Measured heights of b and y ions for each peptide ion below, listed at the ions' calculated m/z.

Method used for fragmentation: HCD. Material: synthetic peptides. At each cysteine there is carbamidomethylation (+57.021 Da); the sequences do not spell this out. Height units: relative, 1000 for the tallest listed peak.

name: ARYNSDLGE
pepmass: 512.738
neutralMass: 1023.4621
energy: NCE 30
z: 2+
productMz: [148.06, 205.08, 228.15, 296.65, 318.17, 354.16, 410.70, 505.25, 707.31, 820.39, 877.42]
int: [430, 680, 20, 20, 60, 80, 20, 60, 1000, 550, 310]
annotation: ["y1", "y2", "b2", "b5(2+)", "y3", "b6(2+)", "b7(2+)", "b4", "b6", "b7", "b8"]

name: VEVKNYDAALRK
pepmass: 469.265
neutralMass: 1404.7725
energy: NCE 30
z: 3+
productMz: [147.11, 208.65, 229.12, 244.17, 279.69, 285.67, 303.21, 328.19, 337.20, 416.30, 418.73, 475.76, 487.34, 539.80, 558.37, 570.32, 589.34, 653.86, 673.40, 836.46, 848.41, 950.51, 1078.60]
int: [140, 10, 620, 30, 190, 20, 100, 40, 50, 240, 80, 40, 340, 650, 490, 30, 1000, 450, 450, 780, 40, 20, 80]
annotation: ["y1", "y3(2+)", "b2", "y4(2+)", "y5(2+)", "b5(2+)", "y2", "b3", "y6(2+)", "y3", "y7(2+)", "y8(2+)", "y4", "y9(2+)", "y5", "b5", "y10(2+)", "y11(2+)", "y6", "y7", "b7", "y8", "y9"]

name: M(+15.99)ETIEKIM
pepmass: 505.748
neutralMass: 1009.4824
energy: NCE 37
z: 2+
productMz: [150.06, 263.14, 277.09, 378.13, 391.24, 491.22, 520.28, 620.26, 633.36, 734.41]
int: [950, 450, 1000, 400, 540, 100, 420, 160, 120, 130]
annotation: ["y1", "y2", "b2", "b3", "y3", "b4", "y4", "b5", "y5", "y6"]

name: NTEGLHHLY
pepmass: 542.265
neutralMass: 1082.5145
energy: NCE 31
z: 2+
productMz: [182.08, 216.10, 295.17, 345.14, 370.20, 395.19, 432.22, 451.73, 485.24, 569.28, 652.30, 682.37, 739.39, 789.36, 868.43, 902.45, 969.48]
int: [460, 640, 240, 60, 170, 200, 580, 80, 370, 400, 140, 120, 1000, 430, 860, 130, 150]
annotation: ["y1", "b2", "y2", "b3", "y6(2+)", "b7(2+)", "y3", "b8(2+)", "y8(2+)", "y4", "b6", "y5", "y6", "b7", "y7", "b8", "y8"]

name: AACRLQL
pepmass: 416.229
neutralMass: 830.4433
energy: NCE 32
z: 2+
productMz: [132.10, 143.08, 230.11, 260.16, 286.65, 303.11, 459.21, 529.35, 572.30, 689.38, 700.36, 760.41]
int: [250, 280, 30, 30, 10, 20, 270, 150, 160, 1000, 160, 350]
annotation: ["y1", "b2", "b4(2+)", "y2", "b5(2+)", "b3", "b4", "y4", "b5", "y5", "b6", "y6"]

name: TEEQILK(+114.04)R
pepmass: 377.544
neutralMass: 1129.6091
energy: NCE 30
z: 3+
productMz: [175.12, 231.10, 265.67, 360.14, 417.26, 488.20, 530.34, 601.28, 643.42, 771.48]
int: [300, 490, 50, 210, 1000, 240, 880, 50, 240, 40]
annotation: ["y1", "b2", "y3(2+)", "b3", "y2", "b4", "y3", "b5", "y4", "y5"]

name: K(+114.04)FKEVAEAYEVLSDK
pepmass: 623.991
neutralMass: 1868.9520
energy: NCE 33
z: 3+
productMz: [147.11, 262.14, 349.17, 373.71, 390.21, 409.23, 427.22, 462.26, 473.75, 509.27, 518.31, 527.26, 561.32, 590.80, 647.35, 655.32, 690.37, 740.88, 746.42, 817.46, 853.43, 924.47, 946.50, 1017.54, 1053.51, 1124.55, 1180.60, 1309.64]
int: [170, 220, 790, 70, 160, 130, 100, 760, 190, 220, 60, 10, 820, 60, 260, 60, 1000, 20, 350, 420, 780, 520, 260, 350, 220, 80, 30, 20]
annotation: ["y1", "y2", "y3", "b5(2+)", "b2", "b6(2+)", "y7(2+)", "y4", "b7(2+)", "b8(2+)", "b3", "y9(2+)", "y5", "b9(2+)", "b4", "b10(2+)", "y6", "y13(2+)", "b5", "b6", "y7", "y8", "b7", "b8", "y9", "y10", "b9", "b10"]

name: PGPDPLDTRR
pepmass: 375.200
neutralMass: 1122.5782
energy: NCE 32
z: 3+
productMz: [155.08, 175.12, 216.64, 274.15, 330.69, 367.16, 379.22, 432.27, 436.73, 485.26, 513.77, 547.29, 660.38, 757.43]
int: [110, 250, 320, 20, 20, 80, 1000, 50, 30, 50, 130, 40, 20, 20]
annotation: ["b2", "y1", "y3(2+)", "y4(2+)", "y5(2+)", "b4", "y6(2+)", "y3", "y7(2+)", "y8(2+)", "y9(2+)", "y4", "y5", "y6"]

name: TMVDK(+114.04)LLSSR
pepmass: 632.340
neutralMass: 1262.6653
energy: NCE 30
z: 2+
productMz: [175.12, 233.10, 262.15, 332.16, 349.18, 409.25, 462.27, 466.76, 516.30, 545.28, 575.35, 581.82, 689.33, 802.41, 817.49, 915.50, 932.52, 1031.58]
int: [130, 680, 150, 140, 560, 90, 330, 60, 420, 60, 500, 130, 70, 130, 290, 130, 1000, 940]
annotation: ["y1", "b2", "y2", "b3", "y3", "y6(2+)", "y4", "y7(2+)", "y8(2+)", "b9(2+)", "y5", "y9(2+)", "b5", "b6", "y6", "b7", "y7", "y8"]

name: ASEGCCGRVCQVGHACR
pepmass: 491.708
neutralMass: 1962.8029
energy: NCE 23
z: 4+
productMz: [159.08, 300.64, 406.19, 414.20, 433.88, 494.22, 540.56, 543.25, 559.57, 597.24, 600.27, 602.59, 631.60, 650.31, 730.33, 838.85]
int: [180, 20, 30, 10, 90, 20, 100, 20, 870, 160, 70, 1000, 510, 30, 50, 30]
annotation: ["b2", "y5(2+)", "y3", "y7(2+)", "y11(3+)", "y8(2+)", "y13(3+)", "y4", "y14(3+)", "b16(3+)", "y5", "y15(3+)", "y16(3+)", "y11(2+)", "y12(2+)", "y14(2+)"]

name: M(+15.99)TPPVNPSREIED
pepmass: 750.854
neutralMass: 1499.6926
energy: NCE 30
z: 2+
productMz: [249.09, 578.29, 626.81, 845.40, 959.44, 1058.51, 1155.56, 1252.62]
int: [80, 30, 1000, 90, 70, 10, 70, 130]
annotation: ["b2", "y10(2+)", "y11(2+)", "y7", "y8", "y9", "y10", "y11"]

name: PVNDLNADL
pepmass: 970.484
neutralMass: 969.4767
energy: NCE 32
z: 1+
productMz: [197.13, 247.13, 311.17, 426.20, 539.28, 653.33, 724.36, 839.39]
int: [220, 20, 340, 1000, 270, 150, 180, 130]
annotation: ["b2", "y2", "b3", "b4", "b5", "b6", "b7", "b8"]